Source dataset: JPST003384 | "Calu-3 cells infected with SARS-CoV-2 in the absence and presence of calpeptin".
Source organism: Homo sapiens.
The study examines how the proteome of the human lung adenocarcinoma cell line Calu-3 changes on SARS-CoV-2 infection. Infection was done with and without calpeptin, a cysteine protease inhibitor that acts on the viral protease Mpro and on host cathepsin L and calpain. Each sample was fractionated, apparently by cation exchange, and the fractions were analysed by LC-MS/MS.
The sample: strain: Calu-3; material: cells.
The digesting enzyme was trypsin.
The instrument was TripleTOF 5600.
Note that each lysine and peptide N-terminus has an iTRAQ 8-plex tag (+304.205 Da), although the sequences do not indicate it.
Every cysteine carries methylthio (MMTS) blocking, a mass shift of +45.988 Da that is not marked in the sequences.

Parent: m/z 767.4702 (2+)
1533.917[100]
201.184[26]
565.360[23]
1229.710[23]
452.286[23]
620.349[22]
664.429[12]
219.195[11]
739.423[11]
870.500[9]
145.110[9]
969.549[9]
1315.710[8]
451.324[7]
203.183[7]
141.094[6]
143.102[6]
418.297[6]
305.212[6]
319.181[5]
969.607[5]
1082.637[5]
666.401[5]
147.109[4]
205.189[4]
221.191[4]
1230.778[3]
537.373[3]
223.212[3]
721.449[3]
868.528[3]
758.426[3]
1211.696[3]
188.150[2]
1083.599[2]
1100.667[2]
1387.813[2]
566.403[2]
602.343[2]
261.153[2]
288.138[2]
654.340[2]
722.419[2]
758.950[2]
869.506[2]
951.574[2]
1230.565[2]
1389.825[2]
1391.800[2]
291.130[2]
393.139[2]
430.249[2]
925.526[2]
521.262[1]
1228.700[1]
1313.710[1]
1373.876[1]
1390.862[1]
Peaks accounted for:
1533.917 p
565.360 b(2)
452.286 b(1)
664.429 b(3)
870.500 y(5)
969.549 y(6)
451.324 y(1)
305.212 cleaved tag
1082.637 y(7)
666.401 y(3)
537.373 a(2)
721.449 b(4)
868.528 b(5)
1083.599 b(7)
758.950 p-NH3²⁺
951.574 b(6)-H2O
Peptide candidates:
* FLVGFTNK | 99%
PTMs: only the fixed ones; Calculated monoisotopic mass: 1532.9176 Da; Error: +5.4 ppm; Share of listed intensity explained: 50%; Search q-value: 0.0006; Order taken from the database: T6-N7